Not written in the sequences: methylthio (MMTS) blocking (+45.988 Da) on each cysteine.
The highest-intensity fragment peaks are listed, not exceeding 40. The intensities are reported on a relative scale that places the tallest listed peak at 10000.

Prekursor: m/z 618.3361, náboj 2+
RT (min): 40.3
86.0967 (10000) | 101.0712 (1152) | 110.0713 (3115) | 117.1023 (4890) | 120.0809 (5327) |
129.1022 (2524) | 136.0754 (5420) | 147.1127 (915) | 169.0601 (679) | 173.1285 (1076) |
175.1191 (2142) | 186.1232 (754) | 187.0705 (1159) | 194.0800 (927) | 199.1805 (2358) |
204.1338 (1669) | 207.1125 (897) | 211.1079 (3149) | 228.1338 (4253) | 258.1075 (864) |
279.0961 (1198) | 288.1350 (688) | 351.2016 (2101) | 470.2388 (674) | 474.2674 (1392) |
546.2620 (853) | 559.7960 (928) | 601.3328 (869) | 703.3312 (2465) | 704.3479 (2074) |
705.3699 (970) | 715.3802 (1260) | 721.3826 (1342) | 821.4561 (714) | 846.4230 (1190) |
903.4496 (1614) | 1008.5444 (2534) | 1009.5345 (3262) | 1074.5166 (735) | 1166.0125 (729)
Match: VQSTVQEIFGK
How sure: 0.99
Formula: C55H90N14O18
Calculated mass: 1234.6558 Da
Share of listed intensity explained: 43%
Cleavages seen: 5 of 10
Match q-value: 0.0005
Protein's organism: Diaphorina citri
Observed mass: 1234.658 Da
Residues the ladder does not order: V1-Q2, S3-V5, Q6-I8
Assigned peaks:
86.0967 (10000) "imm. L/I" | 101.0712 (1152) "imm. Q" | 110.0713 (3115) "none" | 117.1023 (4890) "none" | 120.0809 (5327) "imm. F" |
129.1022 (2524) "y1-H2O" | 136.0754 (5420) "none" | 147.1127 (915) "y1" | 169.0601 (679) "none" | 173.1285 (1076) "none" |
175.1191 (2142) "none" | 186.1232 (754) "y2-H2O" | 187.0705 (1159) "none" | 194.0800 (927) "none" | 199.1805 (2358) "none" |
204.1338 (1669) "y2" | 207.1125 (897) "none" | 211.1079 (3149) "b2-NH3" | 228.1338 (4253) "b2" | 258.1075 (864) "internal QE" |
279.0961 (1198) "none" | 288.1350 (688) "none" | 351.2016 (2101) "y3" | 470.2388 (674) "none" | 474.2674 (1392) "none" |
546.2620 (853) "none" | 559.7960 (928) "y10-H2O(2+)" | 601.3328 (869) "none" | 703.3312 (2465) "none" | 704.3479 (2074) "none" |
705.3699 (970) "none" | 715.3802 (1260) "none" | 721.3826 (1342) "y6" | 821.4561 (714) "none" | 846.4230 (1190) "none" |
903.4496 (1614) "none" | 1008.5444 (2534) "none" | 1009.5345 (3262) "none" | 1074.5166 (735) "none" | 1166.0125 (729) "none"

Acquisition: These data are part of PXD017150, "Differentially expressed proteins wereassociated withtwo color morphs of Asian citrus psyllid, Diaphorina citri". The sample material stems from Diaphorina citri. The enzyme used for digestion was trypsin. Acquisition instrument: Q Exactive.